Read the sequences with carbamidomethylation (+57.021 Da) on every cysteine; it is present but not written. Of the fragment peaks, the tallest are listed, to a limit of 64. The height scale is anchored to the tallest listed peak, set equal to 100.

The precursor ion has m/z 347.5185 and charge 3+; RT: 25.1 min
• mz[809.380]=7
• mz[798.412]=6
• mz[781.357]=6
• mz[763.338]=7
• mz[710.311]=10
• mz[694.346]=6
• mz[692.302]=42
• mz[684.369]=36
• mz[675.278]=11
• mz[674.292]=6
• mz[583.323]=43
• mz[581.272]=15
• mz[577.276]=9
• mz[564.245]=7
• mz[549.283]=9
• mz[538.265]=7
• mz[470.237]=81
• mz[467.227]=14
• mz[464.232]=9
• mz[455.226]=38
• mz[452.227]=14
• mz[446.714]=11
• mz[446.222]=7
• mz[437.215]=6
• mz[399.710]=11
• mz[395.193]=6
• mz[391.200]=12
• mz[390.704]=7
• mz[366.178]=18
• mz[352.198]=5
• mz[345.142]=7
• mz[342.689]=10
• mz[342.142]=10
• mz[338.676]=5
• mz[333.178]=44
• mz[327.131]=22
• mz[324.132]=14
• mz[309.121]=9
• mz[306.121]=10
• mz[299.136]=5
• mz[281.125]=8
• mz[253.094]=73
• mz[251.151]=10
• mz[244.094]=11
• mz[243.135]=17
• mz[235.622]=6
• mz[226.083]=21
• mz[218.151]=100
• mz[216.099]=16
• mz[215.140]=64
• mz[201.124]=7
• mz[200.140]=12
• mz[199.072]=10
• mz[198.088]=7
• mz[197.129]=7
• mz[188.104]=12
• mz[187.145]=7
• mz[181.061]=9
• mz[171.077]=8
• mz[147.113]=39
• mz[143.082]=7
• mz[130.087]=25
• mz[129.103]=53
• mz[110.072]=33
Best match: LENTLHDAK
Conf.: confident
Modifications: none; Chemical formula: C44H73N13O16; Calculated monoisotopic mass: 1039.5298 Da; Matched intensity: 78%; Protein: Phakinin (BFSP2, Q13515); Organism: Homo sapiens
Fragment ions:
  110.072 imm(H)
  129.103 y1-18
  130.087 y1-17
  147.113 y1
  188.104 int NT-28
  198.088 int NT-18
  200.140 y2-18
  201.124 y2-17
  215.140 a2
  216.099 int NT
  218.151 y2
  226.083 int EN-18
  235.622 y4^2
  243.135 b2
  244.094 int EN
  251.151 int LH
  253.094 int HD
  324.132 int HDA
  327.131 int ENT-18
  333.178 y3
  342.689 y6^2
  345.142 int ENT
  352.198 int TLH
  366.178 int LHD
  390.704 y7-18^2
  391.200 y7-17^2
  399.710 y7^2
  437.215 int LHDA
  452.227 y4-18
  455.226 y8-18^2
  464.232 y8^2
  467.227 int TLHD
  470.237 y4
  583.323 y5
  684.369 y6
  798.412 y7

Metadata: Sampled organism(s): Homo sapiens. Fragmented by HCD.